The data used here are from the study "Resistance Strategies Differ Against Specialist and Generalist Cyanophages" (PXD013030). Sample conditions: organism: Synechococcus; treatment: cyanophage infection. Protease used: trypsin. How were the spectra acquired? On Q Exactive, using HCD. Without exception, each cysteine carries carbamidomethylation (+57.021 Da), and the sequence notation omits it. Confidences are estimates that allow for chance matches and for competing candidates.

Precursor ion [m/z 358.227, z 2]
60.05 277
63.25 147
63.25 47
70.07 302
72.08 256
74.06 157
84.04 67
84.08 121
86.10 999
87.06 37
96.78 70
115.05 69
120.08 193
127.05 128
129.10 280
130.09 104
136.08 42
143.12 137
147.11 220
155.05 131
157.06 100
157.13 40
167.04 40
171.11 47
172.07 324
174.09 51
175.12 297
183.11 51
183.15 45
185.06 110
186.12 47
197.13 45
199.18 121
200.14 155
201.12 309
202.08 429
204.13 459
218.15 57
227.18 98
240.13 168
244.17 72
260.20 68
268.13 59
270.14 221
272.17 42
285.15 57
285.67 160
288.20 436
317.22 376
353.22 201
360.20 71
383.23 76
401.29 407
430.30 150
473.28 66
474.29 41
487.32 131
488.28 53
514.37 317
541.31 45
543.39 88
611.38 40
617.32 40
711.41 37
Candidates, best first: {"SGGLLLR": 0.65, "LNGLLGK isolated at M+1": 0.10}
Another sequence also explains some of the peaks.
Precursor neutral mass: 714.439 Da
Peak identities (best match): a1 at 60.05 | imm(L/I) at 86.10 | b2-H2O at 127.05 | a3 at 174.09 | y1 at 175.12 | b3 at 202.08 | y2 at 288.20 | y3 at 401.29 | y4 at 514.37 | y6-NH3 at 611.38